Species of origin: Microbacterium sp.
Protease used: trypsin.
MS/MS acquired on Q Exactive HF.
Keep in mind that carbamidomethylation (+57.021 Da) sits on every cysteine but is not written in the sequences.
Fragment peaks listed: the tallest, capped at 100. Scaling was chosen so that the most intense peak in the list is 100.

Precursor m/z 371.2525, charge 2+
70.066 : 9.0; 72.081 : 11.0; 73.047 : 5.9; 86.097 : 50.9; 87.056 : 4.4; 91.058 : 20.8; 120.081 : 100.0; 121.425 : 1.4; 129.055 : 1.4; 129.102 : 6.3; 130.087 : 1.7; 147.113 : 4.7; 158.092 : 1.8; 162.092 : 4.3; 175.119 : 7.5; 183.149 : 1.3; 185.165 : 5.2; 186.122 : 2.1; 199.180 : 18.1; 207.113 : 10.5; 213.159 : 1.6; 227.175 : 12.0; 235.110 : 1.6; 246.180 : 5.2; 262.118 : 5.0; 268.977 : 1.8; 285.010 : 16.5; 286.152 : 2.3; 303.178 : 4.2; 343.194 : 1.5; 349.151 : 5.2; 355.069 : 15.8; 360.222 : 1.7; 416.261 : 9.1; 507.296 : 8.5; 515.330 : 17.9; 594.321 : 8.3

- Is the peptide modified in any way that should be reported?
  Modifications to report: none.

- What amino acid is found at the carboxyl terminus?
  It is arginine (R).

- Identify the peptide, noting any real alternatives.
  LLVLGAR
Probability correct: 0.95
Close rivals: none found

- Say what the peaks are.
  175.119 (y1), 303.178 (y3), 416.261 (y4), 515.330 (y5), 227.175 (b2), 158.092 (y1-NH3), 286.152 (y3-NH3), 199.180 (a2), 72.081 (imm V), 86.097 (imm L/I)

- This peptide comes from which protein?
  Phosphocarrier protein HPr (ptsP, A0AAJ5VD68, Microbacterium maritypicum), residues 208 to 214; it is shared, with other genes numbering 1.